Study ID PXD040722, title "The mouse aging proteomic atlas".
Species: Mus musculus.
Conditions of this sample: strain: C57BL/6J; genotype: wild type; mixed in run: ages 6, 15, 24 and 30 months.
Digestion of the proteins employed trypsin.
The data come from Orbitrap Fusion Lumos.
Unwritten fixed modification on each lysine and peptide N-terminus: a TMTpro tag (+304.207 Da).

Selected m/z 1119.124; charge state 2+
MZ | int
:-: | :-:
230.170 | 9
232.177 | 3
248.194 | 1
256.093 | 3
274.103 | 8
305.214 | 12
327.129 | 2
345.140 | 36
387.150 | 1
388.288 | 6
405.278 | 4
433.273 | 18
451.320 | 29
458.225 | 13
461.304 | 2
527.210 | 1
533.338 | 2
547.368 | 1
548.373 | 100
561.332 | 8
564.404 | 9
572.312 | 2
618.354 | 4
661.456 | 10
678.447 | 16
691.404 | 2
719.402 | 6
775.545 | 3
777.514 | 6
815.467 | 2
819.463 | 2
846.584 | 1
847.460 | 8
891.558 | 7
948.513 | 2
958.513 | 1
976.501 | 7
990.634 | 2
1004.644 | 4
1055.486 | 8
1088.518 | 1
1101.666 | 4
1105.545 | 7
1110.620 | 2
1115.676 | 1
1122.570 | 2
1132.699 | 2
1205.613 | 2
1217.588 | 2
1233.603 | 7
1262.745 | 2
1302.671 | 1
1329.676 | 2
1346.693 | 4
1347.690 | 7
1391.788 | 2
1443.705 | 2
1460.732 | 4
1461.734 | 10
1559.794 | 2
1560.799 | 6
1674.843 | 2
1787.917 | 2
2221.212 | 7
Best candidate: QQGTQEEQLNVNLK
Posterior probability: 99%
Chemical formula: C83[13C]14H163N23[15N]4O32; Calculated mass: 2236.2309 Da; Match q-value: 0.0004; Protein: Basal cell adhesion molecule (Bcam, Q9R069); Neutral mass: 2236.233 Da; Residues the ladder does not order: none
Identified fragments:
305.21,whole tag
387.15,QEE internal
405.28,a1
433.27,b1
451.32,y1
533.34,a2
561.33,b2
564.40,y2
618.35,b3
678.45,y3
691.40,a4
719.40,b4
777.51,y4
819.46,a5
847.46,b5
891.56,y5
948.51,a6
976.50,b6
1004.64,y6
1088.52,b7-NH3
1105.55,b7
1110.62,precursor-NH3²⁺
1115.68,y7-NH3
1132.70,y7
1205.61,a8
1233.60,b8
1346.69,b9
1443.71,b10-NH3
1460.73,b10
1559.79,b11